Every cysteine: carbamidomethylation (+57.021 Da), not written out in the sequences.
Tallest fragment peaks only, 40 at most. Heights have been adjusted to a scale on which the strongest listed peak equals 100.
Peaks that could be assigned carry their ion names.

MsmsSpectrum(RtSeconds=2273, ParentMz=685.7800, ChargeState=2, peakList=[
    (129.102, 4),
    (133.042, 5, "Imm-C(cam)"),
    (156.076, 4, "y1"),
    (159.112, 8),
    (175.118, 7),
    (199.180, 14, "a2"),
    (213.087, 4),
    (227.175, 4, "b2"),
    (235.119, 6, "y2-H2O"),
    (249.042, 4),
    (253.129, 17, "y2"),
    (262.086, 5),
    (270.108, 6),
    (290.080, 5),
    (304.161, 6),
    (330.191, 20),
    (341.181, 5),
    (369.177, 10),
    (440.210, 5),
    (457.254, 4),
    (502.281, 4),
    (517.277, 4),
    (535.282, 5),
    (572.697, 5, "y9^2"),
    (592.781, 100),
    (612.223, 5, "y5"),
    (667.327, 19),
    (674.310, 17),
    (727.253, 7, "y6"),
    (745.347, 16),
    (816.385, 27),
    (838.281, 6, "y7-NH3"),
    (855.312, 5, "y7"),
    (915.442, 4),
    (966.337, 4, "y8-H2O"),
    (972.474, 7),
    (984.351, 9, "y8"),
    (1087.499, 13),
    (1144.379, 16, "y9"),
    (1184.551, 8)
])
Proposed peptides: {"ILCEQDDDEPH": "very high"}
PTMs: only the fixed ones; Elemental formula: C55H83N15O24S; Mass error: -0.1 ppm; Bond coverage: 7 of 10; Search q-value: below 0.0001; Species: Mycobacterium tuberculosis; Residues whose order the peaks leave open: D7-E9
Likely also present: SVPNGVAAGSPEER (2+, m/z 685.34): y1 175.118, y2 304.161, y6 674.310, y7 745.347, y8 816.385, y10 972.474

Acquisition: Taxon: Mycobacterium tuberculosis H37Rv. Protease used: trypsin. Run on Orbitrap Eclipse.